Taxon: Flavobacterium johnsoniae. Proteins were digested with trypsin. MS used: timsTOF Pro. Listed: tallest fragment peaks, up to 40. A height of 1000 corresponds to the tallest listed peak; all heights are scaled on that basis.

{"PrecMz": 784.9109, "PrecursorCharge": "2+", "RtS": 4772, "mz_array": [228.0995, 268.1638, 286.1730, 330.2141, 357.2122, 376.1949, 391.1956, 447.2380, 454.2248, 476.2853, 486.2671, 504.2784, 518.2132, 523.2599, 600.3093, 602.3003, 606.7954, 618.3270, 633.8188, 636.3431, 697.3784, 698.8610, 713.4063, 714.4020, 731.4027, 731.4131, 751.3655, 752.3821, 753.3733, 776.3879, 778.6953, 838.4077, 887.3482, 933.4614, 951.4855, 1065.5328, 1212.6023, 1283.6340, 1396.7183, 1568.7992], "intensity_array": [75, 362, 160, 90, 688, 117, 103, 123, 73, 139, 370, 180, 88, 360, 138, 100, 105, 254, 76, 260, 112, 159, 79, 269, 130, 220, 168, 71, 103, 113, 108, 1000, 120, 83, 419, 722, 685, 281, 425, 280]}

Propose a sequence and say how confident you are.
* ATIAFNISDIFNSR - 0.99

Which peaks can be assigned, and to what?
376.1949,y3
523.2599,y4
636.3431,y5
751.3655,y6
838.4077,y7
951.4855,y8
1065.5328,y9
1212.6023,y10
606.7954,y10++
1283.6340,y11
1396.7183,y12
698.8610,y12++
286.1730,b3
357.2122,b4
504.2784,b5
618.3270,b6
731.4131,b7
933.4614,b9
633.8188,y11-NH3++
268.1638,b3-H2O
486.2671,b5-H2O
600.3093,b6-H2O
713.4063,b7-H2O
476.2853,a5
776.3879,p-NH3++
1568.7992,p

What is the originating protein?
TonB-dependent receptor (BKM63_23200, A0A1J7CJE6), residues 759 to 772 (other genes whose proteins hold it: 1).

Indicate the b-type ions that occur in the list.
b3, b4, b5, b6, b7 and b9.

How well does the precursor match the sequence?
Theoretical m/z 784.9070; mass error +5.0 ppm.